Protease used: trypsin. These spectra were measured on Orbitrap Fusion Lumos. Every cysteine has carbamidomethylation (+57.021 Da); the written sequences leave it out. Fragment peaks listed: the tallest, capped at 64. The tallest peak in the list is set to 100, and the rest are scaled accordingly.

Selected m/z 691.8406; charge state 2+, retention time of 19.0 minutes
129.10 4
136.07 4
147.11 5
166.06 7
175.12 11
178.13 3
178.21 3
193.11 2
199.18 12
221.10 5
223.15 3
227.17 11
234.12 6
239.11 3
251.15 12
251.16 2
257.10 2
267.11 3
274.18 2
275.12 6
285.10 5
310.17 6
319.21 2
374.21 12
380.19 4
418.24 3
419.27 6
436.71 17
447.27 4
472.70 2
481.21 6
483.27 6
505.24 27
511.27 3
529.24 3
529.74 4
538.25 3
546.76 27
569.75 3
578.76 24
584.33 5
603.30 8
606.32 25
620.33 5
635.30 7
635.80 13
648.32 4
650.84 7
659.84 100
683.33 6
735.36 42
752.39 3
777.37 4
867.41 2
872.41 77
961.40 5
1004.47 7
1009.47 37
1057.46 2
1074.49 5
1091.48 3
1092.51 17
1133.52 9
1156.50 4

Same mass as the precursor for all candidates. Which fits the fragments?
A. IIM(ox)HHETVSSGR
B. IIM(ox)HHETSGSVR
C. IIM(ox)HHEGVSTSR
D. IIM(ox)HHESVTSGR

Choose B, IIM(ox)HHETSGSVR. Compare the matched b and y ions: 15 for A, 17 for B, 15 for C and 15 for D.

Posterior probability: 99%
Labelled peaks:
y1	175.12
a2	199.18
b2	227.17
internal HE-28	239.11
internal M(ox)H-28	257.10
internal HE	267.11
y2	274.18
internal HH	275.12
internal M(ox)H	285.10
b3	374.21
y4	418.24
y8(2+)	436.71
b4-64	447.27
a4	483.27
y9(2+)	505.24
b4	511.27
y10-64(2+)	546.76
y10-18(2+)	569.75
y10(2+)	578.76
b5-64	584.33
y11-64(2+)	603.30
y6	606.32
a5	620.33
y11(2+)	635.30
b5	648.32
parent-64(2+)	659.84
parent-17(2+)	683.33
y7	735.36
b6	777.37
y8	872.41
y9	1009.47
b10-18	1091.48
y10-64	1092.51
y10	1156.50
Probably mixed in: IHEHDNTNLYK, 2+, precursor 692.33. Ions: y1 147.11, b2 251.15, y2 310.17, b3 380.19, y6 752.39, y7 867.41, b8 961.40, y8 1004.47, b9 1074.49, y9 1133.52